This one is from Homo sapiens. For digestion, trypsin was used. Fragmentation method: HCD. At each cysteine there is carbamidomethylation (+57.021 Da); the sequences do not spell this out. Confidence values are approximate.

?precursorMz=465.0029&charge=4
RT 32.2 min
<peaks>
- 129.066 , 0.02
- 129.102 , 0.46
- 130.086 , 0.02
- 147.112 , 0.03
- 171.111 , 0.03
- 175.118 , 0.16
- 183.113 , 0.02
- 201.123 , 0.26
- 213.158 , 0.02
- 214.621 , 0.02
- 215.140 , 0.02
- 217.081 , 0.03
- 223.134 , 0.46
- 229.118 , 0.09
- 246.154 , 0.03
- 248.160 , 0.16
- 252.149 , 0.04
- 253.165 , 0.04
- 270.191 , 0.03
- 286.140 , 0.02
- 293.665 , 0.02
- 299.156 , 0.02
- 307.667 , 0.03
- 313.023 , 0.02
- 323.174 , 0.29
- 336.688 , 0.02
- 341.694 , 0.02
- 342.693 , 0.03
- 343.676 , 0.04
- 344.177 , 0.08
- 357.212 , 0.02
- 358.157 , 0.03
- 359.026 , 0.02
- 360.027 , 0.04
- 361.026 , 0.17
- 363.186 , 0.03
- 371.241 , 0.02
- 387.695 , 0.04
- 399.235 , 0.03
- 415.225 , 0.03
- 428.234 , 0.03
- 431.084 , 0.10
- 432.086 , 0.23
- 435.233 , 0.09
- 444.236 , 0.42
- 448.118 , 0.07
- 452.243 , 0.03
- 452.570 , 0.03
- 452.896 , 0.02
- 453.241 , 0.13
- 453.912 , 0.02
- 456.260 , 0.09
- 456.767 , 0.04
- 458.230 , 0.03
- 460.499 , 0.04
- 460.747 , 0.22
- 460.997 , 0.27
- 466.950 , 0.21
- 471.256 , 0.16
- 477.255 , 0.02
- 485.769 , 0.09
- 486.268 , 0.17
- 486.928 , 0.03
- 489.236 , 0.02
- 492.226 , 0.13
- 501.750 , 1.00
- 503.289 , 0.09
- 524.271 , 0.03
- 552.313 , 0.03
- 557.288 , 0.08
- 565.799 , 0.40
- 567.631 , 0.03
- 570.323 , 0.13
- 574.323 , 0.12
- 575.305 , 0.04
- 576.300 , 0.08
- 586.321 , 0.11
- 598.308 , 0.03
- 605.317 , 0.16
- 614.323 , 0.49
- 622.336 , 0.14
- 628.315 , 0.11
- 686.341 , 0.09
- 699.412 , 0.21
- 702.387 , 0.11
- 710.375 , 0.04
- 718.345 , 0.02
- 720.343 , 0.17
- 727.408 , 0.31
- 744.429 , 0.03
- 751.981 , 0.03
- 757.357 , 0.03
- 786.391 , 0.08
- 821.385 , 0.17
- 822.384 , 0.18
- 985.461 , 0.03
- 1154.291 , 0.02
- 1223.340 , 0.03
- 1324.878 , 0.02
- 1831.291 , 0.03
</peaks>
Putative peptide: LRESQLKDLEAENRR (secure)
Elemental formula: C76H133N27O27; Error: -2.1 ppm; Intensity explained: 56%; Bond coverage: 11 of 14; From protein: RUN domain-containing protein 3A (RUNDC3A, Q59EK9); Protein positions: 274-288; Species: Homo sapiens; Neutral mass: 1855.982 Da
Matched peaks: 175.12 = y1, 223.13 = y3^2+, 323.17 = y5^2+, 387.70 = y6^2+, 444.24 = y7^2+, 501.75 = y8^2+, 565.80 = y9^2+, 622.34 = y10^2+, 415.23 = y10^3+, 486.93 = y12^3+, 270.19 = b2, 399.24 = b3, 486.27 = b4, 614.32 = b5, 307.67 = b5^2+, 727.41 = b6, 485.77 = b8^2+, 428.23 = y3-NH3, 214.62 = y3-NH3^2+, 628.32 = y5-NH3, 757.36 = y6-NH3, 435.23 = y7-H2O^2+, 985.46 = y8-NH3, 253.17 = b2-NH3, 299.16 = b5-NH3^2+, 710.38 = b6-NH3, 477.26 = b8-NH3^2+, 371.24 = a3, 699.41 = a6, 460.50 = prec-H2O^4+, 460.75 = prec-NH3^4+, 201.12 = internal DL-CO, 217.08 = internal ES, 229.12 = internal DL, 357.21 = internal LKD, 358.16 = internal DLE, 461.00 = prec-NH3^4+ iso1
Probably mixed in: KGPSTVTDLEDTK (3+, m/z 464.24): 147.11 = y1, 248.16 = y2, 363.19 = y3, 471.26 = b5, 492.23 = y4, 570.32 = b6, 605.32 = y5, 720.34 = y6, 821.39 = y7